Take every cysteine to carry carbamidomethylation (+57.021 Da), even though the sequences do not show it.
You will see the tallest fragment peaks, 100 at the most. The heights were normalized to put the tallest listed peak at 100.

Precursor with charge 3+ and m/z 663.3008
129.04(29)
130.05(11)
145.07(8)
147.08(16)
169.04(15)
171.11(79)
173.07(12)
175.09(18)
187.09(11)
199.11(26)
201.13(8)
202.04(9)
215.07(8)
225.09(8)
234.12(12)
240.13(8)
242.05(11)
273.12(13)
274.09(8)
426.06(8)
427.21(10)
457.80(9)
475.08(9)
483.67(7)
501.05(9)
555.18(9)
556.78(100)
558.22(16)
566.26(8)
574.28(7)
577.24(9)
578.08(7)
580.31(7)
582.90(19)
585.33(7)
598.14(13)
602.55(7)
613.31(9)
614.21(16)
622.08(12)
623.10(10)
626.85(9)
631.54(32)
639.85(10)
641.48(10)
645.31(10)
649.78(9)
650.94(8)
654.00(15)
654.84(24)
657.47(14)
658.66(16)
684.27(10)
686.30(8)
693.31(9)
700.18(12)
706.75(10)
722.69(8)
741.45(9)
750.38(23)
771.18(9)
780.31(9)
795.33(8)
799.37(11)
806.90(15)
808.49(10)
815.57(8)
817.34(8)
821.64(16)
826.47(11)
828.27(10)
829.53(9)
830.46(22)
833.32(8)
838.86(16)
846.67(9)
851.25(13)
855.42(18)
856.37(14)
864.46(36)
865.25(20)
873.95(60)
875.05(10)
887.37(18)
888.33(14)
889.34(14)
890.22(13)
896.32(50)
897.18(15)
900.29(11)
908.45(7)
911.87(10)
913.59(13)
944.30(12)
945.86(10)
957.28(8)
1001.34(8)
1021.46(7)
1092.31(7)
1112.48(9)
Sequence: AGLSCSNCHTTHTSLWR (confidence 99%)
Molecular formula: C81H126N28O27S2 | Explained intensity: 17% | Bonds covered: 9 of 16 | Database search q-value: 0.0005 | Neutral mass: 1986.881 Da
Matched peaks: b2 129.04, y1 175.09, b3 242.05, b6-H2O 558.22, y10++ 649.78, parent-H2O+++ 657.47, y11++ 706.75, y12++ 750.38, y6 799.37, y13++ 830.46, b8-NH3 833.32, y14++ 873.95, y7 900.29

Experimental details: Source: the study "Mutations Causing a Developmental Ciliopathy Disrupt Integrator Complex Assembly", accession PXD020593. Organisms in this study: Drosophila melanogaster and Homo sapiens. Digestion: trypsin. Data were collected on Orbitrap Fusion. Fragment m/z values are accurate only to about 0.5.